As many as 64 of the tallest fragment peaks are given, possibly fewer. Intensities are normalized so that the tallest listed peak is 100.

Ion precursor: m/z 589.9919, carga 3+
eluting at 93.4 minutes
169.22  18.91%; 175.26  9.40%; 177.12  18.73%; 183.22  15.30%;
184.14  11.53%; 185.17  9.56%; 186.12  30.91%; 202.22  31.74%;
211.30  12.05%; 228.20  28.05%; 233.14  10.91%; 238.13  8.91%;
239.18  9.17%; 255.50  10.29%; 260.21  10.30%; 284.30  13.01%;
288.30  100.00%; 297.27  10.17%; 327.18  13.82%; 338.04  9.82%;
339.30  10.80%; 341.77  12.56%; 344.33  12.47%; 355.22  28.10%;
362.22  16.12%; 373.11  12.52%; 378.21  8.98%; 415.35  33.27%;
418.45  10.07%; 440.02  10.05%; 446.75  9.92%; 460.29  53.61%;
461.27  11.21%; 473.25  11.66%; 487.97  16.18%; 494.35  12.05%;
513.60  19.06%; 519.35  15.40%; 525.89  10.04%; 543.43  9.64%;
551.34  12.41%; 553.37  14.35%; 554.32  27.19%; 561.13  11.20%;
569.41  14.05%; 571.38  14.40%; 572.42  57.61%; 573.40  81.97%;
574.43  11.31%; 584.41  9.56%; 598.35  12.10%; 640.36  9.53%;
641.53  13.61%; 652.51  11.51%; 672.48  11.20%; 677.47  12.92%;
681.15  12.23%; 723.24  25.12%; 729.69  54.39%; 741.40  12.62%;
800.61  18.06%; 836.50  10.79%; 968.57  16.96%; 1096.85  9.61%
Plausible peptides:
  TPEQIATLNAGVLGDLR | 0.99
Monoisotopic mass: 1766.9527 Da | Bond coverage: 10 of 16 | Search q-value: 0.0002 | Organism: Deinococcus radiodurans | Observed mass: 1766.954 Da | Stretches of unproven order: T1-I5, T7-N9
Fragment ions: 175.26 y1 | 288.30 y2 | 202.22 y3(2+) | 460.29 y4 | 573.40 y5 | 672.48 y6 | 729.69 y7 | 800.61 y8 | 569.41 b5 | 640.36 b6 | 968.57 b9 | 598.35 b12(2+) | 551.34 b5-H2O | 836.50 b8-H2O | 584.41 precursor-H2O(3+) | 461.27 y4+i | 574.43 y5+i

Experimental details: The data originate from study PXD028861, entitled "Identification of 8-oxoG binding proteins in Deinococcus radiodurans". Species of origin: Deinococcus radiodurans R1 = ATCC 13939 = DSM 20539. Proteolytic enzyme: trypsin. Fragmentation was done with HCD. The fragment scans are low resolution (about ±0.5 m/z).